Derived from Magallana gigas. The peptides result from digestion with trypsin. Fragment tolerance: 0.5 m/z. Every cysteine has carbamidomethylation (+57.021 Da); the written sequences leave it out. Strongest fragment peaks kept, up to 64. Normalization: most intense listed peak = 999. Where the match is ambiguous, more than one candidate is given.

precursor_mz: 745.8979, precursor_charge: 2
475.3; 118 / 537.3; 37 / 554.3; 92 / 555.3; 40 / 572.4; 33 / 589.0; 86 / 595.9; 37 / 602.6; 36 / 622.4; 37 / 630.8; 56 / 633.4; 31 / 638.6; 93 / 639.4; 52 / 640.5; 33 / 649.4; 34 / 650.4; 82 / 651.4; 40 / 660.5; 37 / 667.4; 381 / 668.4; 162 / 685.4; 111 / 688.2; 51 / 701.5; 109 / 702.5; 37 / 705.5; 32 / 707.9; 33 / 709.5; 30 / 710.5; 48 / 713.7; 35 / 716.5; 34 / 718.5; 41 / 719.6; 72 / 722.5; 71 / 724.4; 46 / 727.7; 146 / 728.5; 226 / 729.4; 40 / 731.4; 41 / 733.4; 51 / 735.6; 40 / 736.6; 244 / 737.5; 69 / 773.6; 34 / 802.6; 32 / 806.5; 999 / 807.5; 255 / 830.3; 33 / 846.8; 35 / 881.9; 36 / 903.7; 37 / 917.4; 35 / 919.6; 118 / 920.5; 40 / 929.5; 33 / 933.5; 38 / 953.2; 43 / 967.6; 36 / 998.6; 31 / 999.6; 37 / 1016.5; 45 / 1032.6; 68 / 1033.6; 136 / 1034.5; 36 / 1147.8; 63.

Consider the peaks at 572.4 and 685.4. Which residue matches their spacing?
The match is leucine or isoleucine (L/I): gap 113.0, residue mass 113.1.

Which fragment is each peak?
475.3 y4 | 554.3 b5-18 | 572.4 b5 | 638.6 y5 | 639.4 y5 13C | 667.4 b6-18 | 685.4 b6 | 709.5 y6 | 806.5 y7 | 807.5 y7 13C | 919.6 y8 | 920.5 y8 13C | 998.6 b9-18 | 999.6 b9-17 | 1016.5 b9 | 1033.6 y9 | 1034.5 y9 13C | 1147.8 y10

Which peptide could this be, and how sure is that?
ETINNLPAYSQLK
Est. probability: 99%